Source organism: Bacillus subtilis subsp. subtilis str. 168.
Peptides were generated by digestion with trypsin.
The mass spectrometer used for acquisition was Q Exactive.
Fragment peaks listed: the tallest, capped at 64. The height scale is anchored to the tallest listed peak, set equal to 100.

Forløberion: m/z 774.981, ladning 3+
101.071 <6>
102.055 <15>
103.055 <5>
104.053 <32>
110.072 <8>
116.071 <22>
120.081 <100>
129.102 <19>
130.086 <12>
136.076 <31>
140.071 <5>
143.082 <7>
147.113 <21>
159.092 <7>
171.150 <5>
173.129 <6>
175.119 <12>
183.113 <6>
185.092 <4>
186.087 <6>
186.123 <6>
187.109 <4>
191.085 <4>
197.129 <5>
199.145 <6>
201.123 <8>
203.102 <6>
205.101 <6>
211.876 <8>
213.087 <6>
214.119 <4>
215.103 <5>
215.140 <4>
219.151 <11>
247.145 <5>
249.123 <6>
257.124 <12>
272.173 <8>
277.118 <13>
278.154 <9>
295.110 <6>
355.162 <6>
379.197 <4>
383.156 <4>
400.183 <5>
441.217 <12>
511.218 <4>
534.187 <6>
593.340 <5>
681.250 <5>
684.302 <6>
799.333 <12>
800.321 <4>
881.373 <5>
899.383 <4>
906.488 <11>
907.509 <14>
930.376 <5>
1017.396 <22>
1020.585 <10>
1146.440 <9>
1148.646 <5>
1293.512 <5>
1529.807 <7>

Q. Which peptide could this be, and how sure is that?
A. ETSSM(+15.99)FVTMFESMDNEYMK, probability 0.99

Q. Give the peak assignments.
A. 102.055 = a1, 104.053 = immonium M, 120.081 = immonium F, 129.102 = y1-H2O, 130.086 = y1-NH3, 136.076 = immonium Y, 147.113 = y1, 173.129 = internal VT-CO, 183.113 = internal VT-H2O, 201.123 = internal VT, 203.102 = a2, 213.087 = b2-H2O, 219.151 = internal FV-CO, 247.145 = internal FV, 277.118 = y4-NH3(2+), 278.154 = y2, 295.110 = internal M(+15.99)F, 441.217 = y3, 534.187 = b5-H2O, 681.250 = b6-H2O, 684.302 = y5, 799.333 = y6, 881.373 = b8-H2O, 899.383 = b8, 930.376 = y7, 1017.396 = y8, 1146.440 = y9, 1293.512 = y10

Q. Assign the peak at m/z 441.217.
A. m/z 441.217 is assigned as y3, that is, the last 3 residues (YMK), charge 1+.

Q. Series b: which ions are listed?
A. b8.

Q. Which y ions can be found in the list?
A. y1, y2, y3, y5, y6, y7, y8, y9 and y10.

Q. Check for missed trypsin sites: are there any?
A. Zero missed sites.